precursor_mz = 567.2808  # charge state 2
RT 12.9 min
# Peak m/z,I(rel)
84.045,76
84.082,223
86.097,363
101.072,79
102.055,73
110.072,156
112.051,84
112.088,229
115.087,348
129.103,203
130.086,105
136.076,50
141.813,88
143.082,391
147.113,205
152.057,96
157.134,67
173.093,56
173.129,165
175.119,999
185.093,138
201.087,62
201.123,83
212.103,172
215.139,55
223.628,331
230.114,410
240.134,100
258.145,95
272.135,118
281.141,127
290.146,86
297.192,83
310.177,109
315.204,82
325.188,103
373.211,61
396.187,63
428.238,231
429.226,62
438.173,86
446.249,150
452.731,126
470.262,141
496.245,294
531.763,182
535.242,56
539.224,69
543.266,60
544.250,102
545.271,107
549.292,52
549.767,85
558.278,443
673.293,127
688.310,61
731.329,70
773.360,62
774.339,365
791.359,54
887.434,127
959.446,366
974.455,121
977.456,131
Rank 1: AASLTEDRDR, 0.99
Mods: none
Theoretical neutral mass: 1132.5473 Da
Mass error: -0.2 ppm
Explained intensity: 66%
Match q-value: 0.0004
Order not fixed by the main ion series: T5-D7
Peak assignments:
- 84.045: Imm-E-H2O
- 86.097: Imm-L/I
- 102.055: Imm-E
- 112.088: Imm-R-NH3
- 115.087: a2
- 143.082: b2
- 173.129: internal SL-CO
- 175.119: y1
- 201.123: internal SL
- 212.103: b3-H2O
- 215.139: internal LT
- 230.114: b3
- 272.135: y2-H2O
- 290.146: y2
- 325.188: b4-H2O
- 373.211: internal ASLT
- 396.187: y6 2+
- 428.238: y3-H2O
- 429.226: y3-NH3
- 446.249: y3
- 452.731: y7 2+
- 496.245: y8 2+
- 531.763: y9 2+
- 543.266: y4-H2O
- 544.250: y4-NH3
- 558.278: p-H2O 2+
- 673.293: y5-NH3
- 688.310: b7
- 773.360: y6-H2O
- 774.339: y6-NH3
- 791.359: y6
- 959.446: b9
- 974.455: y8-NH3

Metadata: The material is from Homo sapiens. Urea denaturation and sonication, DTT reduction, iodoacetamide alkylation, LysC/trypsin overnight digestion, C18 StageTip cleanup; label-free LC-MS/MS on Orbitrap instruments. Sample details: time: 1 h; method: label-free. Peptides were produced with trypsin as the protease. Precursor fragmentation: HCD.